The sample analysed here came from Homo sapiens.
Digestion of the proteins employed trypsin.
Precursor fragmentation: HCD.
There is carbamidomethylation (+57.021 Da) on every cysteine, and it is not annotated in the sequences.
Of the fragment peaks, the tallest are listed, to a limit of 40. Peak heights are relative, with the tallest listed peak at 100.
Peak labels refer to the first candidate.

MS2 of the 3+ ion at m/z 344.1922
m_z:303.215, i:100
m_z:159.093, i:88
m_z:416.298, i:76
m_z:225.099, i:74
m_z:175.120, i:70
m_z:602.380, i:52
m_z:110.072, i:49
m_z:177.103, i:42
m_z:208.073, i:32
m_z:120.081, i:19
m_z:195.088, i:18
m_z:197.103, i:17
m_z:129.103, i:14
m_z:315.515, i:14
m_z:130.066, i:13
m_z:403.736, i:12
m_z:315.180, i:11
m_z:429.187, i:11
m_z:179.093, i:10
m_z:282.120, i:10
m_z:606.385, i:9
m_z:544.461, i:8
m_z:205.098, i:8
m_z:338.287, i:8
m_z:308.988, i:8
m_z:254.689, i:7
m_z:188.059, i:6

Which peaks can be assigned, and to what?
y2+ (303.215), Imm-W (159.093), y3+ (416.298), b2+ (225.099), y1+ (175.120), y4+ (602.380), Imm-H (110.072), GF-CO internal (177.103), Imm-F (120.081), HG internal (195.088), a2+ (197.103), y6++ (403.736), y7+++ (315.180), b4+ (429.187), b3+ (282.120), GF internal (205.098)

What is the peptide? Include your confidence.
SHGFWLKR, 99%